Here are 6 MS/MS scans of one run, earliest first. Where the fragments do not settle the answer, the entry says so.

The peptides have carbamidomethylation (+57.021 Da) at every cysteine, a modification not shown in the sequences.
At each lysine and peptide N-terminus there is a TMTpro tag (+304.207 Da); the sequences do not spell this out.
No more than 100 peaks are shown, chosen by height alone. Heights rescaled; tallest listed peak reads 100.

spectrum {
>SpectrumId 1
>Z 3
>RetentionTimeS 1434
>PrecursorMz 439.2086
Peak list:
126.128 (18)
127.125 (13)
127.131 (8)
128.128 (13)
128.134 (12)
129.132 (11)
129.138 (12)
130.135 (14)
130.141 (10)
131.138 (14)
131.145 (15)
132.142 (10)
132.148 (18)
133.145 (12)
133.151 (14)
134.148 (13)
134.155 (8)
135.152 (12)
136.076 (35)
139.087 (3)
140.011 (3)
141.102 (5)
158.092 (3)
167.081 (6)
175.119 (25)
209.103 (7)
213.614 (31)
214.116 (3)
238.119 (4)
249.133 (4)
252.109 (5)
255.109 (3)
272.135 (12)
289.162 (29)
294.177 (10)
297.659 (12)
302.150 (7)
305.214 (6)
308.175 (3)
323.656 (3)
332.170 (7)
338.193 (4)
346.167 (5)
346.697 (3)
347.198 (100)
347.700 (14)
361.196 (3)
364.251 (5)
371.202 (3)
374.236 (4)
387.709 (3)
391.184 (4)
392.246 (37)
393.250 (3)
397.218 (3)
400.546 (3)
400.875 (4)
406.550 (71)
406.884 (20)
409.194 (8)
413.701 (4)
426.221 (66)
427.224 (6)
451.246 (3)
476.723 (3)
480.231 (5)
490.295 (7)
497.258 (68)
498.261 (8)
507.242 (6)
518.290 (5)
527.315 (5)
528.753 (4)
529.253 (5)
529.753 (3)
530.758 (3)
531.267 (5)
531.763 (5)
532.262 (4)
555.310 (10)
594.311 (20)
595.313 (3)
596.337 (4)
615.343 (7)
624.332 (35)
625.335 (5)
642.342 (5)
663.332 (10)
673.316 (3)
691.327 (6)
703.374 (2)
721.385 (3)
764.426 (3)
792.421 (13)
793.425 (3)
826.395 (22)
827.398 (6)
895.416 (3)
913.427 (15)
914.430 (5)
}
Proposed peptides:
  SYS(+79.97)PAHNR, 99%
PTMs: phosphorylation on S3; Theoretical neutral mass: 1314.6043 Da; From protein: Thyroid hormone receptor-associated protein 3 (THRAP3, Q9Y2W1); Residues: 53-60
Matched peaks: [(126.128, "tag reporter"), (127.125, "tag reporter"), (127.131, "tag reporter"), (128.128, "tag reporter"), (128.134, "tag reporter"), (129.132, "tag reporter"), (129.138, "tag reporter"), (130.135, "tag reporter"), (130.141, "tag reporter"), (131.138, "tag reporter"), (131.145, "tag reporter"), (132.142, "tag reporter"), (132.148, "tag reporter"), (133.145, "tag reporter"), (133.151, "tag reporter"), (134.148, "tag reporter"), (134.155, "tag reporter"), (135.152, "tag reporter"), (136.076, "imm(Y)"), (158.092, "y1-NH3"), (175.119, "y1"), (209.103, "int. AH"), (213.614, "y3++"), (214.116, "y3++ isotope"), (249.133, "y4++"), (252.109, "int. HN"), (272.135, "y2-NH3"), (289.162, "y2"), (297.659, "y5++"), (305.214, "intact tag"), (332.170, "y6-H3PO4++"), (364.251, "a1"), (392.246, "b1"), (393.250, "b1 isotope"), (406.550, "p-H3PO4+++"), (406.884, "p-H3PO4+++ isotope"), (409.194, "y3-NH3"), (413.701, "y7-H3PO4++"), (426.221, "y3"), (427.224, "y3 isotope"), (480.231, "y4-NH3"), (497.258, "y4"), (498.261, "y4 isotope"), (527.315, "a2"), (555.310, "b2"), (594.311, "y5"), (595.313, "y5 isotope"), (624.332, "b3-H3PO4"), (625.335, "b3-H3PO4 isotope"), (663.332, "y6-H3PO4"), (721.385, "b4-H3PO4"), (792.421, "b5-H3PO4"), (793.425, "b5-H3PO4 isotope"), (826.395, "y7-H3PO4"), (827.398, "y7-H3PO4 isotope")]

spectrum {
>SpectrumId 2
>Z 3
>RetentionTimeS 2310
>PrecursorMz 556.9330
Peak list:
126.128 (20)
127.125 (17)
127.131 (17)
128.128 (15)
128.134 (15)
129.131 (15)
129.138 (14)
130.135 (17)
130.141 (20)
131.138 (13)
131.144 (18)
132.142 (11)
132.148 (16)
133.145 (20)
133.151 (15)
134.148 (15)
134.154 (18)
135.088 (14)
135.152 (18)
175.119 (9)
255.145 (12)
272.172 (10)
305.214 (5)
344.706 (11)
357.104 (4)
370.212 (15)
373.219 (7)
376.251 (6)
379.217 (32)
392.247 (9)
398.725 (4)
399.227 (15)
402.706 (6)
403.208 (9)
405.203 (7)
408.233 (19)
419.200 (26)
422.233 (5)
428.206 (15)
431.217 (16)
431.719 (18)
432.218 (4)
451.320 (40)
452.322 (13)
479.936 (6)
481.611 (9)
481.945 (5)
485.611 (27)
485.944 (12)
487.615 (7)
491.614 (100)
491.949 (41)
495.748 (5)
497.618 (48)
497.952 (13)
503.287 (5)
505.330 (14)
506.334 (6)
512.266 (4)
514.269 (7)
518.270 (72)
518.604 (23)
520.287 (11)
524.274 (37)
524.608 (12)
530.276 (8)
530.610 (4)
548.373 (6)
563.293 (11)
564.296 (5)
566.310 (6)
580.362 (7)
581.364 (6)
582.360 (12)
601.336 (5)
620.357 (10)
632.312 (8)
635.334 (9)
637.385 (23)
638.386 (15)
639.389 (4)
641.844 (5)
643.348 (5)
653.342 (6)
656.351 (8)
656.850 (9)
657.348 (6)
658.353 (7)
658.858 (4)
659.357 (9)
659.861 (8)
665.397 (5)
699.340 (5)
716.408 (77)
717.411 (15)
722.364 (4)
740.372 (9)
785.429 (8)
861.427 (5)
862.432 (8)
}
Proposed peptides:
  AS(+79.97)SRS(+79.97)PVFTPR, 50%
  ASS(+79.97)RS(+79.97)PVFTPR, 50%
The fragments leave the site open.
From protein: Isoform 3 of Guanine nucleotide exchange factor VAV2 (VAV2, P52735-3); Residues: 767-777
Matched peaks (top candidate): [(126.128, "tag reporter"), (127.125, "tag reporter"), (127.131, "tag reporter"), (128.128, "tag reporter"), (128.134, "tag reporter"), (129.131, "tag reporter"), (129.138, "tag reporter"), (130.135, "tag reporter"), (130.141, "tag reporter"), (131.138, "tag reporter"), (131.144, "tag reporter"), (132.142, "tag reporter"), (132.148, "tag reporter"), (133.145, "tag reporter"), (133.151, "tag reporter"), (134.148, "tag reporter"), (134.154, "tag reporter"), (135.152, "tag reporter"), (175.119, "y1"), (255.145, "y2-NH3"), (272.172, "y2"), (305.214, "intact tag"), (344.706, "b4-H3PO4++"), (373.219, "y3"), (376.251, "b1"), (428.206, "b5-H3PO4++"), (520.287, "y4"), (524.274, "p-H3PO4+++"), (524.608, "p-H3PO4+++ isotope"), (716.408, "y6"), (717.411, "y6 isotope"), (785.429, "y7-H3PO4")]

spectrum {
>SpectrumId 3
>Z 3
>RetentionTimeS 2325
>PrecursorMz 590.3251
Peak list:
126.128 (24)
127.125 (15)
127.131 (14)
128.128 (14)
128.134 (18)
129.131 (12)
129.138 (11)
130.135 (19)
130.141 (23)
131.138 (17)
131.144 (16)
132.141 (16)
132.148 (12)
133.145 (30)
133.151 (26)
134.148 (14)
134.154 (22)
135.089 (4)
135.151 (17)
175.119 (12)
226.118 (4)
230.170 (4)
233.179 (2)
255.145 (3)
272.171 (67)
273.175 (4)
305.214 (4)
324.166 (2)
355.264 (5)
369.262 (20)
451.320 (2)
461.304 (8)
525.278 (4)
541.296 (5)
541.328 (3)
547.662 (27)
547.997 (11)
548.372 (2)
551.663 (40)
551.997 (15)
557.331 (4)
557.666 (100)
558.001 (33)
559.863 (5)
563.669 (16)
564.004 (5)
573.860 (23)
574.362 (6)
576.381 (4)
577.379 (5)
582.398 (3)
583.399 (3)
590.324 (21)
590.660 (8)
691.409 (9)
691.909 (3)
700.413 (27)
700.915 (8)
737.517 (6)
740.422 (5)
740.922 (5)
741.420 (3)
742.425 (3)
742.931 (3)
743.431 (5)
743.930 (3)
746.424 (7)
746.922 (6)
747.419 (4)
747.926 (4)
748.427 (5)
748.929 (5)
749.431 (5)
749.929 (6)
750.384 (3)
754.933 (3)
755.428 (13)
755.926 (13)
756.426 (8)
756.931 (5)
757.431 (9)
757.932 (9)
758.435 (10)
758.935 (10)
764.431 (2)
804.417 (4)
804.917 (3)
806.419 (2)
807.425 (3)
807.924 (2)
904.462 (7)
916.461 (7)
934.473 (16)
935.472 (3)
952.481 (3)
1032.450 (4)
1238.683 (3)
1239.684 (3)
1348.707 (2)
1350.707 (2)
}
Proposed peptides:
  KPSPQPSS(+79.97)PR, 99%
PTMs: phosphorylation on S8; Theoretical neutral mass: 1767.9530 Da; From protein: Cyclin-K (CCNK, O75909); Residues: 322-331
Matched peaks: [(126.128, "tag reporter"), (127.125, "tag reporter"), (127.131, "tag reporter"), (128.128, "tag reporter"), (128.134, "tag reporter"), (129.131, "tag reporter"), (129.138, "tag reporter"), (130.135, "tag reporter"), (130.141, "tag reporter"), (131.138, "tag reporter"), (131.144, "tag reporter"), (132.141, "tag reporter"), (132.148, "tag reporter"), (133.145, "tag reporter"), (133.151, "tag reporter"), (134.148, "tag reporter"), (134.154, "tag reporter"), (135.151, "tag reporter"), (175.119, "y1"), (226.118, "int. PQ"), (255.145, "y2-NH3"), (272.171, "y2"), (273.175, "y2 isotope"), (305.214, "intact tag"), (369.262, "b1++"), (461.304, "b3++"), (525.278, "y5-H3PO4"), (557.666, "p-H3PO4+++"), (558.001, "p-H3PO4+++ isotope"), (573.860, "b5++"), (574.362, "b5++ isotope"), (590.324, "p+++"), (590.660, "p+++ isotope"), (700.413, "b8-H3PO4++"), (700.915, "b8-H3PO4++ isotope"), (737.517, "b1"), (750.384, "y7-H3PO4"), (934.473, "y9-H3PO4"), (935.472, "y9-H3PO4 isotope"), (1032.450, "y9")]

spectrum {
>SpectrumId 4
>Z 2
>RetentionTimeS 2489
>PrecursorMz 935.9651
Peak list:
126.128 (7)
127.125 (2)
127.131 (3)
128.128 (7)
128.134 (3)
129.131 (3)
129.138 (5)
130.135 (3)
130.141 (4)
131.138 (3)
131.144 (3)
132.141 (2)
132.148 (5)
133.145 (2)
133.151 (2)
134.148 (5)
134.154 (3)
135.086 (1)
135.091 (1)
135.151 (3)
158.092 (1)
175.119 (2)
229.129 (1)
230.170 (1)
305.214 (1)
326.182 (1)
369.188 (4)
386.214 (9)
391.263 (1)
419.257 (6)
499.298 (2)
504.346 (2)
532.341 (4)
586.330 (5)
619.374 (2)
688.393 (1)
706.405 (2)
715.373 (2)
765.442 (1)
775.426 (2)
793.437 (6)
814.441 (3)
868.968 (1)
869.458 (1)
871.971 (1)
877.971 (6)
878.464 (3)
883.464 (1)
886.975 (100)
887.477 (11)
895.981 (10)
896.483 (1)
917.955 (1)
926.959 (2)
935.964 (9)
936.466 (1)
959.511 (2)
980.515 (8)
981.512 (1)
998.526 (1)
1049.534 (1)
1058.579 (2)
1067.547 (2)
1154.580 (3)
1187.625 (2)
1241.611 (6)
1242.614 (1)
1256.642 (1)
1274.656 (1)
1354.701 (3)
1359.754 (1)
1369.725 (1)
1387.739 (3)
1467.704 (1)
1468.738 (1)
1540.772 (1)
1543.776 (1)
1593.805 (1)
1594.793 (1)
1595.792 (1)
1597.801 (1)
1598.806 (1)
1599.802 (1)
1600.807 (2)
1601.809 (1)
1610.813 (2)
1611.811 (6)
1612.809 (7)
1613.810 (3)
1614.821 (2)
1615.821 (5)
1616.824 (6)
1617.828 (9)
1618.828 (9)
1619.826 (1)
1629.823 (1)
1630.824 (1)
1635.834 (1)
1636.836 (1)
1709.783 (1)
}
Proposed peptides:
  NISSSPS(+79.97)VESLPGGR, 95%
PTMs: phosphorylation on S7; Theoretical neutral mass: 1869.9158 Da; From protein: TBC1 domain family member 5 (TBC1D5, Q92609); Residues: 535-549
Matched peaks: [(126.128, "tag reporter"), (127.125, "tag reporter"), (127.131, "tag reporter"), (128.128, "tag reporter"), (128.134, "tag reporter"), (129.131, "tag reporter"), (129.138, "tag reporter"), (130.135, "tag reporter"), (130.141, "tag reporter"), (131.138, "tag reporter"), (131.144, "tag reporter"), (132.141, "tag reporter"), (132.148, "tag reporter"), (133.145, "tag reporter"), (133.151, "tag reporter"), (134.148, "tag reporter"), (134.154, "tag reporter"), (135.151, "tag reporter"), (158.092, "y1-NH3"), (175.119, "y1"), (305.214, "intact tag"), (369.188, "y4-NH3"), (386.214, "y4"), (391.263, "a1"), (419.257, "b1"), (499.298, "y5"), (504.346, "a2"), (532.341, "b2"), (586.330, "y6"), (619.374, "b3"), (688.393, "b4-H2O"), (706.405, "b4"), (715.373, "y7"), (765.442, "a5"), (775.426, "b5-H2O"), (793.437, "b5"), (814.441, "y8"), (883.464, "y9-H3PO4"), (886.975, "p-H3PO4++"), (887.477, "p-H3PO4++ isotope"), (926.959, "p-H2O++"), (935.964, "p++"), (936.466, "p++ isotope"), (959.511, "b7-H3PO4"), (980.515, "y10-H3PO4"), (981.512, "y10-H3PO4 isotope"), (1058.579, "b8-H3PO4"), (1067.547, "y11-H3PO4"), (1154.580, "y12-H3PO4"), (1187.625, "b9-H3PO4"), (1241.611, "y13-H3PO4"), (1242.614, "y13-H3PO4 isotope"), (1274.656, "b10-H3PO4"), (1354.701, "y14-H3PO4"), (1387.739, "b11-H3PO4"), (1467.704, "b11-H2O")]

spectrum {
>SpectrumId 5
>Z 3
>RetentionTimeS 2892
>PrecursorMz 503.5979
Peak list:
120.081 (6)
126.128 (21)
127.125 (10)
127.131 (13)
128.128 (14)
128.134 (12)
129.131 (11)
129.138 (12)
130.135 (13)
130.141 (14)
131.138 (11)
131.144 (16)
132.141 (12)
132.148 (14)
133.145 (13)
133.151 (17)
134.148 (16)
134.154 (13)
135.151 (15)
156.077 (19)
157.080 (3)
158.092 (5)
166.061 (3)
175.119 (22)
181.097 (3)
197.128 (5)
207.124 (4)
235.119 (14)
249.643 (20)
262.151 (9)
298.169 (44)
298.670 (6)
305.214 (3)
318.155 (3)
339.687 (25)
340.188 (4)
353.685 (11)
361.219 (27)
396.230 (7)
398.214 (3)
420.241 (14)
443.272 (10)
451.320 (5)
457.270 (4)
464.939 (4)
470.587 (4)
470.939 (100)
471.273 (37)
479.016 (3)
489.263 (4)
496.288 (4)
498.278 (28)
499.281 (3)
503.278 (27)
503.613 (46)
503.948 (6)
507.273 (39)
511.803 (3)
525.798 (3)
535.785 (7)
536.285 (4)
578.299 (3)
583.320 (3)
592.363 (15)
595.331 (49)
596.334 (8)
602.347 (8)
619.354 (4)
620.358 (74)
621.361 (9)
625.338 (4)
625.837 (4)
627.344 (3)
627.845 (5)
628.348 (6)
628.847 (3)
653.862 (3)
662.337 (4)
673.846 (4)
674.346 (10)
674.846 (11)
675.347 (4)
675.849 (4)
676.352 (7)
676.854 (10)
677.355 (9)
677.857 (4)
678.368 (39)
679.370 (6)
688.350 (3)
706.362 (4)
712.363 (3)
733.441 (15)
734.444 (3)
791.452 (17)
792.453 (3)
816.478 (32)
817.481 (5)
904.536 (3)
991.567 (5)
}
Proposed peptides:
  DSLIT(+79.97)PHVSR, 99%
PTMs: phosphorylation on T5; Theoretical neutral mass: 1507.7720 Da
Matched peaks: [(126.128, "tag reporter"), (127.125, "tag reporter"), (127.131, "tag reporter"), (128.128, "tag reporter"), (128.134, "tag reporter"), (129.131, "tag reporter"), (129.138, "tag reporter"), (130.135, "tag reporter"), (130.141, "tag reporter"), (131.138, "tag reporter"), (131.144, "tag reporter"), (132.141, "tag reporter"), (132.148, "tag reporter"), (133.145, "tag reporter"), (133.151, "tag reporter"), (134.148, "tag reporter"), (134.154, "tag reporter"), (135.151, "tag reporter"), (158.092, "y1-NH3"), (175.119, "y1"), (207.124, "int. PH-CO"), (235.119, "int. PH"), (249.643, "y4++"), (262.151, "y2"), (298.169, "y5++"), (298.670, "y5++ isotope"), (305.214, "intact tag"), (339.687, "y6-H3PO4++"), (340.188, "y6-H3PO4++ isotope"), (361.219, "y3"), (396.230, "y7-H3PO4++"), (420.241, "b1"), (470.939, "p-H3PO4+++"), (471.273, "p-H3PO4+++ isotope"), (489.263, "b2-H2O"), (496.288, "y9-H3PO4++"), (498.278, "y4"), (499.281, "y4 isotope"), (507.273, "b2"), (525.798, "b7-H3PO4++"), (578.299, "y5-NH3"), (592.363, "a3"), (595.331, "y5"), (596.334, "y5 isotope"), (602.347, "b3-H2O"), (620.358, "b3"), (621.361, "b3 isotope"), (678.368, "y6-H3PO4"), (679.370, "y6-H3PO4 isotope"), (733.441, "b4"), (734.444, "b4 isotope"), (791.452, "y7-H3PO4"), (792.453, "y7-H3PO4 isotope"), (816.478, "b5-H3PO4"), (817.481, "b5-H3PO4 isotope"), (904.536, "y8-H3PO4"), (991.567, "y9-H3PO4")]

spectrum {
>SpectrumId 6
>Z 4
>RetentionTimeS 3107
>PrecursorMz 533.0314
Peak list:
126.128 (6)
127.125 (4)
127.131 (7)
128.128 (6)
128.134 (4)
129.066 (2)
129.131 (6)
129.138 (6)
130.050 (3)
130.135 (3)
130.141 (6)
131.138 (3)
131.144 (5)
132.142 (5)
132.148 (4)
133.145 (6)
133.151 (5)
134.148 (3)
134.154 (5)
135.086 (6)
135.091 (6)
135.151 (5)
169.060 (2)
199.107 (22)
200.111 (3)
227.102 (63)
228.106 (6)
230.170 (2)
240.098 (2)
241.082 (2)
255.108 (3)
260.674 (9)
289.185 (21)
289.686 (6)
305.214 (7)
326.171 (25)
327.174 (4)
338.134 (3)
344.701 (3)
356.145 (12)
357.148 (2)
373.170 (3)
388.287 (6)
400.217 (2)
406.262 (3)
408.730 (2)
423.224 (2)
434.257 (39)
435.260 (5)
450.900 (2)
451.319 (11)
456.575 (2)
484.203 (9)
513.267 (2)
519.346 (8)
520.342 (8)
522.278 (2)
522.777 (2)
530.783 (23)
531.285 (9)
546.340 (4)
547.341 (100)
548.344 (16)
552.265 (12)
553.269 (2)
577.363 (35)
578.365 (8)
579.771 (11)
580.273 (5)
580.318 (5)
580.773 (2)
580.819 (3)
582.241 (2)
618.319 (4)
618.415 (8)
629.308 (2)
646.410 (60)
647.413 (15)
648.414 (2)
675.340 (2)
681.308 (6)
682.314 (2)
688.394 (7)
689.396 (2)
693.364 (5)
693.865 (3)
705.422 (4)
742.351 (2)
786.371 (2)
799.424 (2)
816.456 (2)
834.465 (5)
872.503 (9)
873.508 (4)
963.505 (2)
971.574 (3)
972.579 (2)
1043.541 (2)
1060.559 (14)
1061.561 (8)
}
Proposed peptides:
  ELVPEVPEEQGS(+79.97)K, 99%
PTMs: phosphorylation on S12; Theoretical neutral mass: 2128.0950 Da; From protein: Microtubule-associated protein 1A (MAP1A, P78559); Residues: 594-606
Matched peaks: [(126.128, "tag reporter"), (127.125, "tag reporter"), (127.131, "tag reporter"), (128.128, "tag reporter"), (128.134, "tag reporter"), (129.131, "tag reporter"), (129.138, "tag reporter"), (130.135, "tag reporter"), (130.141, "tag reporter"), (131.138, "tag reporter"), (131.144, "tag reporter"), (132.142, "tag reporter"), (132.148, "tag reporter"), (133.145, "tag reporter"), (133.151, "tag reporter"), (134.148, "tag reporter"), (134.154, "tag reporter"), (135.151, "tag reporter"), (199.107, "int. PE-CO"), (200.111, "int. PE-CO isotope"), (227.102, "int. PE"), (228.106, "int. PE isotope"), (260.674, "y2-H3PO4++"), (289.185, "y3-H3PO4++"), (289.686, "y3-H3PO4++ isotope"), (305.214, "intact tag"), (326.171, "int. VPE"), (327.174, "int. VPE isotope"), (338.134, "int. PEE-H2O"), (356.145, "int. PEE"), (357.148, "int. PEE isotope"), (406.262, "a1"), (423.224, "int. PEVP"), (434.257, "b1"), (435.260, "b1 isotope"), (451.319, "y1"), (484.203, "int. PEEQ"), (519.346, "a2"), (520.342, "y2-H3PO4"), (530.783, "y7-H3PO4++"), (531.285, "y7-H3PO4++ isotope"), (547.341, "b2"), (548.344, "b2 isotope"), (552.265, "int. PEVPE"), (553.269, "int. PEVPE isotope"), (577.363, "y3-H3PO4"), (578.365, "y3-H3PO4 isotope"), (579.771, "y7++"), (580.273, "y7++ isotope"), (580.318, "y8-H3PO4++"), (580.773, "y7++ 2nd isotope"), (580.819, "y8-H3PO4++ isotope"), (618.319, "y2"), (618.415, "a3"), (629.308, "y8++"), (646.410, "b3"), (647.413, "b3 isotope"), (648.414, "b3 2nd isotope"), (675.340, "y3"), (681.308, "int. PEVPEE"), (682.314, "int. PEVPEE isotope"), (693.364, "y10-H3PO4++"), (693.865, "y10-H3PO4++ isotope"), (705.422, "y4-H3PO4"), (742.351, "y10++"), (786.371, "y4-NH3"), (834.465, "y5-H3PO4"), (872.503, "b5"), (873.508, "b5 isotope"), (963.505, "y6-H3PO4"), (971.574, "b6"), (972.579, "b6 isotope"), (1060.559, "y7-H3PO4"), (1061.561, "y7-H3PO4 isotope")]

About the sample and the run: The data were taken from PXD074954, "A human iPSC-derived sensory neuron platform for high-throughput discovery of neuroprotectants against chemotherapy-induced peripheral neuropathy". Material from Homo sapiens was analysed. Sample details: run type: fraction series; extract: Fe-NTA phosphopeptide enrichment; fraction: 11. Enzyme: trypsin. Acquisition details: instrument Orbitrap Ascend, fragmentation HCD.